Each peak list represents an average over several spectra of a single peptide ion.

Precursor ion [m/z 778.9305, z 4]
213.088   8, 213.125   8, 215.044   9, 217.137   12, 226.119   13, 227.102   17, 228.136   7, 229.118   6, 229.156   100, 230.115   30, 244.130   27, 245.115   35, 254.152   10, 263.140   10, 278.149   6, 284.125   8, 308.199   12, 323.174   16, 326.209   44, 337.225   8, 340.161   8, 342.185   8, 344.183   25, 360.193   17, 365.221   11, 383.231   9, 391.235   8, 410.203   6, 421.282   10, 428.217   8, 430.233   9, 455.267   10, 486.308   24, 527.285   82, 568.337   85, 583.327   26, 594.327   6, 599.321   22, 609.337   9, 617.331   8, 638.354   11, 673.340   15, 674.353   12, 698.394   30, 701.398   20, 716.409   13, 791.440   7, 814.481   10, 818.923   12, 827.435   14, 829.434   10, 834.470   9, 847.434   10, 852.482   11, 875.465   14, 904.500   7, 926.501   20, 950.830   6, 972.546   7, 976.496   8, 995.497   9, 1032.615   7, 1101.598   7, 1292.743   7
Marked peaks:
486.308: y4
701.398: y6
814.481: y7
972.546: y9
1101.598: y10
716.409: b7
599.321: y11-NH3^2
254.152: b3-H2O
698.394: b7-H2O
Likeliest peptide: ASLPFISNELATLISQRGLESALSQPLTR (possible)

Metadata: Organism(s): Escherichia coli. The technique used to fragment the peptides was HCD.